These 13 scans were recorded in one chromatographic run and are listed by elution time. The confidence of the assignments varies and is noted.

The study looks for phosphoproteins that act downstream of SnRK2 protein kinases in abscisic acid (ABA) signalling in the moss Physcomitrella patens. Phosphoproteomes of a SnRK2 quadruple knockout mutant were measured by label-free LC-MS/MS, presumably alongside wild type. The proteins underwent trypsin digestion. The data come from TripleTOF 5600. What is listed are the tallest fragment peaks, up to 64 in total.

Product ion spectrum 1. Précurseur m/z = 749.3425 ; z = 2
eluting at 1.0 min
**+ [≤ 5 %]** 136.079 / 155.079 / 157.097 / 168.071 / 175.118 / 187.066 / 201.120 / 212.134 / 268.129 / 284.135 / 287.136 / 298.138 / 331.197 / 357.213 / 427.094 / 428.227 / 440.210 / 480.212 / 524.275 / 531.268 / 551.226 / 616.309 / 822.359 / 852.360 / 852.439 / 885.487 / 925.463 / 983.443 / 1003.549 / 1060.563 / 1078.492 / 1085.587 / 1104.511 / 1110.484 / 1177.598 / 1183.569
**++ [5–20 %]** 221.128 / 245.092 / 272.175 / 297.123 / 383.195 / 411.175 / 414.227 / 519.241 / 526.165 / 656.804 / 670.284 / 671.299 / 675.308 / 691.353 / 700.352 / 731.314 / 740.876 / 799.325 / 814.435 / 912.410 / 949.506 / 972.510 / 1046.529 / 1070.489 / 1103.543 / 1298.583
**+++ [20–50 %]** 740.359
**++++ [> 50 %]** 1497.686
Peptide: QADISALESAT(ph)PSK
Chance of being right: 0.75
Other candidates: QADISALES(ph)ATPSK (0.20)
Localization is not certain.
Precursor neutral mass: 1496.670 Da
Ion assignments (top candidate): p+ (1497.686), y10+ (1070.489), y6+ (670.284), b3-H2O+ (297.123), p-H3PO4++ (700.352), y10-H3PO4+ (972.510), y4-H3PO4+ (414.227), y8-H3PO4+ (814.435), y7+ (799.325), y8+ (912.410), y12+ (1298.583), a3+ (287.136), y3+ (331.197), y9+ (983.443), y11-H3PO4+ (1085.587), y11+ (1183.569)

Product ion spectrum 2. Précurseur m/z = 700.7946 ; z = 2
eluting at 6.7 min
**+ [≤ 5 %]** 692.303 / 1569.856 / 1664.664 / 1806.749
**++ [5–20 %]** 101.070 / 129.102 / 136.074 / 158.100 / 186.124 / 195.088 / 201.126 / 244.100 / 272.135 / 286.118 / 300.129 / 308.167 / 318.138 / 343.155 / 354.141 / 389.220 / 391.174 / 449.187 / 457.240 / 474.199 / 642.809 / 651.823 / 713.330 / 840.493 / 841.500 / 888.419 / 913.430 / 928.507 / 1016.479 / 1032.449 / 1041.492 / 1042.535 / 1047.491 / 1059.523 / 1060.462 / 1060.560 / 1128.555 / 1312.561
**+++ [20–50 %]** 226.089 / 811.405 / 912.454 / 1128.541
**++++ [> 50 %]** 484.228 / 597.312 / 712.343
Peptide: S(ph)SSFTVDIGHDR
Chance of being right: 0.60
Other candidates: SS(ph)SFTVDIGHDR (0.20); SSS(ph)FTVDIGHDR (0.20)
Localization is not certain.
Precursor neutral mass: 1399.575 Da
Ion assignments (top candidate): y5+ (597.312), y6+ (712.343), y4+ (484.228), y10-H2O+ (1128.541), y7+ (811.405), y8+ (912.454), y9+ (1059.523), y2-H2O+ (272.135), int GH (195.088)

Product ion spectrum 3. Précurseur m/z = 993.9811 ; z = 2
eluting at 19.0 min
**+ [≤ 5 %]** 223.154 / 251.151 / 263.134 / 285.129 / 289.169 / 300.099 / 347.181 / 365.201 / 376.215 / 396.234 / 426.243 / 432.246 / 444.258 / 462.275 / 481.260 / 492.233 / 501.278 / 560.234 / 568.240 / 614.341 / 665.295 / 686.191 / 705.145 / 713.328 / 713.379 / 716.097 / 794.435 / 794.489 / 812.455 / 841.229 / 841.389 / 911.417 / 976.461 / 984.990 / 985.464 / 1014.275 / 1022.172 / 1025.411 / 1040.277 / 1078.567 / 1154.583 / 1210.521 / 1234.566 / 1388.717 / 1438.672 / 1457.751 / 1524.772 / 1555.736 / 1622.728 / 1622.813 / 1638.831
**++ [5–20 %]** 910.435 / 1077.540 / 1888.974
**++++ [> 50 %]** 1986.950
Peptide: HLNPSSVENVPTLS(ph)PTSK
Chance of being right: 0.90
Other candidates: none close
Elemental formula: C82H136N23O32P | Monoisotopic mass: 1985.9459 Da | Matched intensity: 71% | Backbone bonds with an ion: 5 of 17 | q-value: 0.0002 | Precursor neutral mass: 1985.948 Da | Order not fixed by the main ion series: H1-L2, N3-S5, S6-V10, P11-L13, P15-K18
Ion assignments: p+ (1986.950), y8+ (910.435), b10+ (1077.540), y4+ (432.246), b3-H2O+ (347.181), y16-H3PO4+ (1638.831), y8-H3PO4+ (812.455), p-NH3++ (985.464), y13+ (1438.672), y15-H3PO4+ (1524.772), p-H2O++ (984.990), a2+ (223.154), b2+ (251.151), y6-H3PO4+ (614.341), y11-H2O+ (1234.566), b13+ (1388.717), b14-H3PO4+ (1457.751), b14+ (1555.736)

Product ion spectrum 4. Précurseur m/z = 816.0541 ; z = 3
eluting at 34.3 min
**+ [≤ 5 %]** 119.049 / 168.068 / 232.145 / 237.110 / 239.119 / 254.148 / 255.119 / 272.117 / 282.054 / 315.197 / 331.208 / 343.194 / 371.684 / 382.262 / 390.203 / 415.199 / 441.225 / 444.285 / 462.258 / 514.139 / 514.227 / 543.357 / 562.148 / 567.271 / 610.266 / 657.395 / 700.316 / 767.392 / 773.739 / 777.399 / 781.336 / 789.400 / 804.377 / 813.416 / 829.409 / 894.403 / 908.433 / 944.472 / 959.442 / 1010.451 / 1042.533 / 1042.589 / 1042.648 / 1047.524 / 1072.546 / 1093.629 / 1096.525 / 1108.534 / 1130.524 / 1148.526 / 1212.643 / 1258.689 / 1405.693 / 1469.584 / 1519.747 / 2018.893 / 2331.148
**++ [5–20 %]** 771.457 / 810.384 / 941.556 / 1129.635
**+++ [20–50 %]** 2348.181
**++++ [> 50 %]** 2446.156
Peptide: RRGESSS(ph)SGGFESTGLNNVIVGR
Chance of being right: 0.35
Other candidates: RRGES(ph)SSSGGFESTGLNNVIVGR (0.25); RRGESS(ph)SSGGFESTGLNNVIVGR (0.25); RRGESSSS(ph)GGFESTGLNNVIVGR (0.10)
Localization is not certain.
Precursor neutral mass: 2445.140 Da
Ion assignments (top candidate): p+ (2446.156), p-NH3+++ (810.384), y11+ (1129.635), y9+ (941.556), y7+ (771.457), y6+ (657.395), y12+ (1258.689), y10+ (1042.589), y4+ (444.285), b12-H3PO4++ (610.266), y3+ (331.208), y2+ (232.145), b8-H3PO4++ (415.199), y5+ (543.357), b7-H3PO4++ (371.684), y22-H3PO4++ (1096.525)

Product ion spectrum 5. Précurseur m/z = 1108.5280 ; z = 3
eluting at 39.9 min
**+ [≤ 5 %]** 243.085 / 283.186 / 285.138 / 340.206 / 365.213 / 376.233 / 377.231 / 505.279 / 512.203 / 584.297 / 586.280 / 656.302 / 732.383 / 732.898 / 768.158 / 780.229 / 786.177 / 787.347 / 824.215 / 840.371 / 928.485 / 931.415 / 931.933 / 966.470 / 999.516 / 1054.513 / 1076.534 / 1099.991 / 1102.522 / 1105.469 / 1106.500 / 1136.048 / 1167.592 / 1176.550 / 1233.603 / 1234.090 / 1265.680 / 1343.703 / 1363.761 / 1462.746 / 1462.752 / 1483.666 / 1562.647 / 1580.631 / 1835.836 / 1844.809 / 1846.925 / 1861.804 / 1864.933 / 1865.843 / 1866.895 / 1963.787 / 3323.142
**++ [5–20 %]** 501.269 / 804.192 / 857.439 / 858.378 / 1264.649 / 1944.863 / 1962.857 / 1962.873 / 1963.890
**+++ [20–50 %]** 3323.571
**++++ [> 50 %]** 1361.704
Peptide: VETGPTSDAPVSASNS(ph)PLATPPPAAAPSATPDAAK
Chance of being right: 0.45
Other candidates: VETGPTSDAPVSAS(ph)NSPLATPPPAAAPSATPDAAK (0.25); VETGPTSDAPVS(ph)ASNSPLATPPPAAAPSATPDAAK (0.20)
Localization is not certain.
Precursor neutral mass: 3322.562 Da
Ion assignments (top candidate): y15+ (1361.704), p+ (3323.571), y9+ (857.439), b20+ isotope (1963.890), y14+ (1264.649), b20-H2O+ (1944.863), b9+ (858.378), y5+ (501.269), b20+ (1962.873), y10+ (928.485), p-H2O+++ (1102.522), y13+ (1167.592), b19+ (1861.804), y16+ (1462.752), b16+ (1580.631), b9-H2O+ (840.371), y11+ (999.516), b11+ (1054.513), b8+ (787.347), y26++ (1233.603), y13++ (584.297), y25-NH3++ (1176.550), b16-H2O+ (1562.647), b19-NH3+ (1844.809), y15-H2O+ (1343.703), int PPPAAA (505.279)

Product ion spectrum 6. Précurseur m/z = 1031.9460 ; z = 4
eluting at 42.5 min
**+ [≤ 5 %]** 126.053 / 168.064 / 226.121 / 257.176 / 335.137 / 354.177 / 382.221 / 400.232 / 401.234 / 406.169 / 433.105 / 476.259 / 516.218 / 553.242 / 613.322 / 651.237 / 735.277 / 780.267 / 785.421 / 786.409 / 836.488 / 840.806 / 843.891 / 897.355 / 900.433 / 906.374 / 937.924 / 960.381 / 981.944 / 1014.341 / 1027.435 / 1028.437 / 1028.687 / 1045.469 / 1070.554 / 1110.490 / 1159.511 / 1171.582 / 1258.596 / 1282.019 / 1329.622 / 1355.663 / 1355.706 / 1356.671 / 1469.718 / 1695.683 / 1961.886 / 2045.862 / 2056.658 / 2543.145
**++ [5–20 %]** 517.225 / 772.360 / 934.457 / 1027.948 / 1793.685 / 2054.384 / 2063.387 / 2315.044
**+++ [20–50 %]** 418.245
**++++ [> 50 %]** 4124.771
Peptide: QPS(ph)GAFESSHM(ox)GGVDGGLPQQSSTGC(cam)NPSTGIDTAHGPFR
Chance of being right: 0.70
Other candidates: QPSGAFES(ph)SHM(ox)GGVDGGLPQQSSTGC(cam)NPSTGIDTAHGPFR (0.10); QPSGAFESS(ph)HM(ox)GGVDGGLPQQSSTGC(cam)NPSTGIDTAHGPFR (0.10)
Localization is not certain.
Precursor neutral mass: 4123.755 Da
Ion assignments (top candidate): p+ (4124.771), b18-NH3+ (1793.685), y22+ (2315.044), y22+++ (772.360), y4+ (476.259), y10+ (1070.554), b2+ (226.121), y7+ (785.421), y8+ (900.433), y20++ (1045.469), b7-NH3+ (780.267), y19+ (1961.886), y18++ (937.924), b17-NH3++ (840.806), y5+ (613.322), y12+ (1258.596), y11+ (1171.582), b4-NH3+ (433.105), y13+ (1355.663), p-H2O++++ (1027.435), y16++ (843.891), b18-NH3++ (897.355), y14+ (1469.718)

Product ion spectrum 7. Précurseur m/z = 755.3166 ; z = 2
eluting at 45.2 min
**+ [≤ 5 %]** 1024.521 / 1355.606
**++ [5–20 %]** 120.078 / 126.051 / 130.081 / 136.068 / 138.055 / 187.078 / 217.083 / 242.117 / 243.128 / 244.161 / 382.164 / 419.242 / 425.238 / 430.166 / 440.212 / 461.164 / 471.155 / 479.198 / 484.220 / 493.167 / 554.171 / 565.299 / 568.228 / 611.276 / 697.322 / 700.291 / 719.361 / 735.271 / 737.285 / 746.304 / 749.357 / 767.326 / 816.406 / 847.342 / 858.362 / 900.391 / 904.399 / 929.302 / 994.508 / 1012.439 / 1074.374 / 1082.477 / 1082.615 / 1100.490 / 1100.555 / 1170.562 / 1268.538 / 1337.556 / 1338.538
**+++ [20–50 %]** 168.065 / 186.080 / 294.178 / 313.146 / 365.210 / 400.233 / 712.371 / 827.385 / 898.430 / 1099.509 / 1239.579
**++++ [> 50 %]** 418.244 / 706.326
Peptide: TAS(ph)ASNADFEAAFK
Chance of being right: 0.65
Other candidates: T(ph)ASASNADFEAAFK (0.30)
Localization is not certain.
Precursor neutral mass: 1508.619 Da
Ion assignments (top candidate): y4-H2O+ (418.244), p-H3PO4++ (706.326), y7+ (827.385), y10+ (1099.509), y8+ (898.430), y2+ (294.178), y6+ (712.371), y12-H3PO4+ (1239.579), b4-H3PO4+ (313.146), y11+ (1170.562), Imm-F (120.078), y5+ (565.299), p-H2O++ (746.304), b3-H3PO4+ (242.117), b8-H3PO4+ (700.291), y12+ (1337.556), b9-H3PO4+ (847.342), b10+ (1074.374), y10-NH3+ (1082.477)

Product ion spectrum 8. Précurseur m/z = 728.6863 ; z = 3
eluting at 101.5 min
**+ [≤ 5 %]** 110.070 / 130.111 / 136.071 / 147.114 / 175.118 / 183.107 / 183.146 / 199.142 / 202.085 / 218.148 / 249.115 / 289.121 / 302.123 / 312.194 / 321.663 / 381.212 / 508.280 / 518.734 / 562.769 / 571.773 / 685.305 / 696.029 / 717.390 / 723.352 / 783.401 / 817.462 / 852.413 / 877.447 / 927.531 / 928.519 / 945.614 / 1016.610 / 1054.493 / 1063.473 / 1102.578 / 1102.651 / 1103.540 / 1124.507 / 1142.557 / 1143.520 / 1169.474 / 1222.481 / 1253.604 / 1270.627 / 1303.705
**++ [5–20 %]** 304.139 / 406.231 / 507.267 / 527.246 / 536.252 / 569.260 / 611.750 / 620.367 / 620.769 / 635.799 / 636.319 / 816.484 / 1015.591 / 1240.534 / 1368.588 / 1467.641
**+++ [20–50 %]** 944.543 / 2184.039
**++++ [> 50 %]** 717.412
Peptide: S(ph)PHQHTLSNSAQVPLTSTAK
Chance of being right: 0.98
Other candidates: none close
Elemental formula: C89H147N28O34P | Monoisotopic mass: 2183.0372 Da | Matched intensity: 62% | Backbone bonds with an ion: 9 of 19 | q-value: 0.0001 | Precursor neutral mass: 2183.037 Da | Order not fixed by the main ion series: S1-L7, S8-S10, L15-T16, S17-T18
Ion assignments: y7+ (717.412), y9+ (944.543), y8+ (816.484), b13+ (1467.641), b12+ (1368.588), b11++ (620.769), b3-H3PO4+ (304.139), y10+ (1015.591), b5-H3PO4+ (569.260), y4+ (406.231), b11-H2O++ (611.750), y6+ (620.367), b11+ (1240.534), b10-H3PO4++ (536.252), b12-H3PO4++ (635.799), int PLT (312.194), p-H3PO4+++ (696.029), int SN (202.085), b11-H3PO4++ (571.773), y13+ (1303.705), y2+ (218.148), b7-H3PO4+ (783.401), y9-NH3+ (927.531), b11-H3PO4+ (1142.557), b11-H2O+ (1222.481), Imm-H (110.070), y1+ (147.114), b10+ (1169.474)

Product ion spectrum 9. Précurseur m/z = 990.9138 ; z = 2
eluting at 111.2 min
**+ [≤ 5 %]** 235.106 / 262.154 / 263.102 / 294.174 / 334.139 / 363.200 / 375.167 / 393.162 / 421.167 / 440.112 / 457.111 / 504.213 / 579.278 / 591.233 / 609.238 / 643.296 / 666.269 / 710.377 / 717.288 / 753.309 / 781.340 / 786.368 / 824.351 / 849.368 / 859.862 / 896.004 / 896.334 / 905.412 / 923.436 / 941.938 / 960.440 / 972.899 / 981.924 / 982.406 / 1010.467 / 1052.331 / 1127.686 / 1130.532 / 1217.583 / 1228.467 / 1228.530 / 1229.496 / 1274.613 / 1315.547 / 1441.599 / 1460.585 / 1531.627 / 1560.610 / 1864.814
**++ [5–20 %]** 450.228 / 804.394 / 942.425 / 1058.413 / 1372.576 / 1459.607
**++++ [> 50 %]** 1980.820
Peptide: DFASTSGSGLSS(ph)PQESTSR
Chance of being right: 0.85
Other candidates: DFASTSGSGLS(ph)SPQESTSR (0.15)
Localization is not certain.
Elemental formula: C76H122N23O37P | Monoisotopic mass: 1979.8110 Da | Matched intensity: 79% | Backbone bonds with an ion: 13 of 18 | Precursor neutral mass: 1979.813 Da | Order not fixed by the main ion series: D1-F2, G9-L10, S11-S12, P13-Q14, S18-R19
Ion assignments (top candidate): p+ (1980.820), y9+ (1058.413), y7+ (804.394), y4+ (450.228), y13+ (1372.576), y14+ (1459.607), p-NH3++ (982.406), b3+ (334.139), y9-H3PO4+ (960.440), p-H2O++ (981.924), p-H3PO4++ (941.938), y12+ (1315.547), y5+ (579.278), y11+ (1228.530), b2+ (263.102), a2+ (235.106), b10-H2O+ (905.412), b5-H2O+ (504.213), y16++ (824.351), y11-H3PO4+ (1130.532), y3+ (363.200), b4+ (421.167), y17++ (859.862), y14-H2O+ (1441.599), y13-H3PO4+ (1274.613), y2+ (262.154), b6-H2O+ (591.233), b7+ (666.269), b8+ (753.309), y7-H2O+ (786.368), y12-H3PO4+ (1217.583)

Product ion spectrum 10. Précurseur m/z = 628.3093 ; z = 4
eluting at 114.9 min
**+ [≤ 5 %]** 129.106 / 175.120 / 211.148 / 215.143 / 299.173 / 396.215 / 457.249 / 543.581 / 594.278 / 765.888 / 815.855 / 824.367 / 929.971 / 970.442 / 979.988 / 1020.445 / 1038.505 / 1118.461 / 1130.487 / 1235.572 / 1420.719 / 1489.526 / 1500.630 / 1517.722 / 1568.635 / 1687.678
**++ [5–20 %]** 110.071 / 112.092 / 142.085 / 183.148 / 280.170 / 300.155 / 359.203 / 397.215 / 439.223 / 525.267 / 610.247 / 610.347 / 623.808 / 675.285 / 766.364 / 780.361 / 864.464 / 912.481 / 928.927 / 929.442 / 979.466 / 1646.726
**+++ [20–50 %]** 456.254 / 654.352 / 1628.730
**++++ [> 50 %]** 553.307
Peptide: RRSPDSTGTHSS(ph)PLSPLTPPPSR
Chance of being right: 0.30
Other candidates: RRS(ph)PDSTGTHSSPLSPLTPPPSR (0.25); RRSPDSTGTHS(ph)SPLSPLTPPPSR (0.10); RRSPDS(ph)TGTHSSPLSPLTPPPSR (0.05); none of these (0.30)
Localization is not certain.
Precursor neutral mass: 2509.208 Da
Ion assignments (top candidate): y5+ (553.307), y4+ (456.254), b15-H2O+ (1628.730), y6+ (654.352), Imm-H (110.071), y3+ (359.203), y4-NH3+ (439.223), p-H2O++++ (623.808), b14++ (780.361), b17++ (928.927), b18++ (979.466), b12++ (675.285), b15+ (1646.726), b18-H2O++ (970.442), y1+ (175.120)

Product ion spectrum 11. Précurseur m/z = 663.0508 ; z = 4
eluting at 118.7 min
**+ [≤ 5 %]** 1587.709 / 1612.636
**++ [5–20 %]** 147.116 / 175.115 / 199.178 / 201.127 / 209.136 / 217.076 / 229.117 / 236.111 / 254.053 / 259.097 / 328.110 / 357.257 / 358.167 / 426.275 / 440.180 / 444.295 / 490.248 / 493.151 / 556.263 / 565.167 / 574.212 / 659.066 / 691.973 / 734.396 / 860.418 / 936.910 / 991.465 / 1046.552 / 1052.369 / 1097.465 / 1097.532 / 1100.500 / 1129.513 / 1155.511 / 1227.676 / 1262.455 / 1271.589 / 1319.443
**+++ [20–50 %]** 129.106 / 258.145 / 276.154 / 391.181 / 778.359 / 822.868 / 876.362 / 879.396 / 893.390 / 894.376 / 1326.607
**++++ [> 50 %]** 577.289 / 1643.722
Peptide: KPVSNNGYMHVDEDGIDNSSVDEK
Chance of being right: 0.90
Other candidates: none close
Elemental formula: C109H169N31O44S | Monoisotopic mass: 2648.1660 Da | Matched intensity: 48% | Backbone bonds with an ion: 9 of 23 | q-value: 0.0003 | Precursor neutral mass: 2648.174 Da | Order not fixed by the main ion series: K1-Y8, H10-G15, N18-S19, E23-K24
Ion assignments: b15+ (1643.722), y5+ (577.289), y8+ (893.390), y3+ (391.181), y2+ (276.154), y8-NH3+ (876.362), y7+ (778.359), y2-H2O+ (258.145), int ID (229.117), b9+ (991.465), y4+ (490.248), b8+ (860.418), b10-NH3++ (556.263)

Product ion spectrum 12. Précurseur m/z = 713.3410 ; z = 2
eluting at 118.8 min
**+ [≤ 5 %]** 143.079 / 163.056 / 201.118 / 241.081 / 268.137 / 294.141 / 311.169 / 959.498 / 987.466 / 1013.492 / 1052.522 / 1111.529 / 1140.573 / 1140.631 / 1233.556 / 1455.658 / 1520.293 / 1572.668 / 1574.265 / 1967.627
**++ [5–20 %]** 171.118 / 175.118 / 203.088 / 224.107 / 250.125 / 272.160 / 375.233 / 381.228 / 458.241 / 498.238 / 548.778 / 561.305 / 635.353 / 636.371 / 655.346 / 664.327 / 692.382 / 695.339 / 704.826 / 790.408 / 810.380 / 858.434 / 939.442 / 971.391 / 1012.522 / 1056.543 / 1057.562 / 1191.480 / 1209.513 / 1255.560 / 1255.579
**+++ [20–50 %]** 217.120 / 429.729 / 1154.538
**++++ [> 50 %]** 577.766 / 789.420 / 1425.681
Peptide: AVTPTS(ph)PGPYTVR
Chance of being right: 0.99
Other candidates: none close
Elemental formula: C60H97N16O22P | Monoisotopic mass: 1424.6701 Da | Matched intensity: 61% | Backbone bonds with an ion: 7 of 12 | Precursor neutral mass: 1424.667 Da | Order not fixed by the main ion series: A1-V2, P4-S6, P9-Y10, T11-V12
Ion assignments: p+ (1425.681), y10++ (577.766), y7+ (789.420), y8-H3PO4++ (429.729), y10+ (1154.538), y11+ (1255.579), y5+ (635.353), b9-H3PO4+ (790.408), y8-H3PO4+ (858.434), y10-H3PO4+ (1056.543), y6+ (692.382), p-NH3++ (704.826), b3+ (272.160), y1+ (175.118), y3+ (375.233), y9-H3PO4+ (959.498), b12-H2O+ (1233.556)

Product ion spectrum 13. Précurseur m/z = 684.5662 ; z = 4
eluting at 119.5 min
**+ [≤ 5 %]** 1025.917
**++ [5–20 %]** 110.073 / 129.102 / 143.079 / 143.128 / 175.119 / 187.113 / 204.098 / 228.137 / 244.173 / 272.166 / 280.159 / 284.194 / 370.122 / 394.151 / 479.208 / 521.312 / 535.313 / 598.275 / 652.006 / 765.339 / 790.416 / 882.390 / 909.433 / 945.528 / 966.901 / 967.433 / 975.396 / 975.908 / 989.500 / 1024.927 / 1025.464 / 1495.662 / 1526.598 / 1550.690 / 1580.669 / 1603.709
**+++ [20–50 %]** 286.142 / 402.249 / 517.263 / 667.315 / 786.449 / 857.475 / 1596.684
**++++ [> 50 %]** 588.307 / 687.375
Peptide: RSLS(ph)HTSKDDDQEDPSAVVADVQR
Chance of being right: 0.25
Other candidates: RSLSHTS(ph)KDDDQEDPSAVVADVQR (0.25); RS(ph)LSHTSKDDDQEDPSAVVADVQR (0.20); RSLSHT(ph)SKDDDQEDPSAVVADVQR (0.15); none of these (0.15)
Localization is not certain.
Precursor neutral mass: 2734.236 Da
Ion assignments (top candidate): y5+ (588.307), y6+ (687.375), b14-H3PO4+ (1596.684), y3+ (402.249), y4+ (517.263), y7+ (786.449), y5-NH3++ (286.142), y8+ (857.475), b18++ (1024.927), y1+ (175.119), b19-H3PO4++ (1025.464), Imm-H (110.073), b17-NH3++ (966.901), b17++ (975.396)